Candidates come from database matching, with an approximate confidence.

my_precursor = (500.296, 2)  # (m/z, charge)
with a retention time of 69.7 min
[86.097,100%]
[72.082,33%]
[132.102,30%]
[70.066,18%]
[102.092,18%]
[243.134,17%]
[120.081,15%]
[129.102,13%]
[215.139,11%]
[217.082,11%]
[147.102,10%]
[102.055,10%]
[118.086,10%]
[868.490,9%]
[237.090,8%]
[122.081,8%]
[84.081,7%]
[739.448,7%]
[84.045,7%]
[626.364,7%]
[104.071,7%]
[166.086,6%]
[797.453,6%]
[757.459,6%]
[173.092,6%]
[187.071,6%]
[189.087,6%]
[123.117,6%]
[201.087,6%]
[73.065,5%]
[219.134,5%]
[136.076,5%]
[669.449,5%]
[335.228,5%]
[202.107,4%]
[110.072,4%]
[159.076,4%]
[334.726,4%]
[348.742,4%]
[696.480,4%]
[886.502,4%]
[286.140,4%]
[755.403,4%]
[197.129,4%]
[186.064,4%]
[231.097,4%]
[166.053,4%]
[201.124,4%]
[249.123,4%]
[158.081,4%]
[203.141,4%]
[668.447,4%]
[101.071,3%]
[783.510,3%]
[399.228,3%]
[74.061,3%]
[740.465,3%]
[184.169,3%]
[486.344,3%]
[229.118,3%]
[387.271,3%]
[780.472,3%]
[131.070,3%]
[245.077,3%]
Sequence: LERPTSLAL
Probability: 0.65
Could also be: IEQVKAAGAL (confidence 0.05); other (confidence 0.30)
Explained peaks (top candidate): [(70.07, "immonium P"), (74.06, "immonium T"), (84.05, "immonium E-H2O"), (86.10, "immonium L/I"), (102.06, "immonium E"), (132.10, "y1"), (189.09, "internal TS"), (201.12, "internal SL"), (203.14, "y2"), (215.14, "a2"), (243.13, "b2"), (286.14, "internal PTS"), (739.45, "y7-H2O"), (757.46, "y7"), (797.45, "b7"), (868.49, "b8"), (886.50, "y8")]

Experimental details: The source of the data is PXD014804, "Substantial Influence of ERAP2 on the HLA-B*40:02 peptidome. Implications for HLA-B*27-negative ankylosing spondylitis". The analysed material came from Homo sapiens. The sample: strain: HMy2.C1R transfected with HLA-B*40:02; material: B lymphoblastoid cells; extract: HLA class I-bound peptides (W6/32 immunoaffinity, acid elution). Note that the peptides were measured with no protease digestion. MS/MS on Q Exactive, fragmentation by HCD.